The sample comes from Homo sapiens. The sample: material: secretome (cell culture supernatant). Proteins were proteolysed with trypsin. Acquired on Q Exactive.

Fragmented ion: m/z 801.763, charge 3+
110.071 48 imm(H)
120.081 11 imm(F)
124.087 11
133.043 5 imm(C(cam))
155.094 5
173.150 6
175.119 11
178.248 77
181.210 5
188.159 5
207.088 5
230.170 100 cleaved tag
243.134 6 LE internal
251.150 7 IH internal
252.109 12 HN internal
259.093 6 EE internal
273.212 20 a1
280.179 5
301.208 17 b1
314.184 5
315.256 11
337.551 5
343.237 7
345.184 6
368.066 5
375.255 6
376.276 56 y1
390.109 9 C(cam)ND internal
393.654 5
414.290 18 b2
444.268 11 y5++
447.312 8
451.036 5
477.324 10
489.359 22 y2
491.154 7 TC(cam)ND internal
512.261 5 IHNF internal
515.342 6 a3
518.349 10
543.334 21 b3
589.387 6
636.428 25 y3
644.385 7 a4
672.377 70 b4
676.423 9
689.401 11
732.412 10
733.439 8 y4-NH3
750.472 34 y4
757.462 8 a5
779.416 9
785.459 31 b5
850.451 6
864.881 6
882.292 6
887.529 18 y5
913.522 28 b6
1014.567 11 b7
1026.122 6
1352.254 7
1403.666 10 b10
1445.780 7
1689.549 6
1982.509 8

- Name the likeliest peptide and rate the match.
  (tmt)-ALEEIQTC(cam)NDIHNFLK(tmt)
Reliability: confident, 99%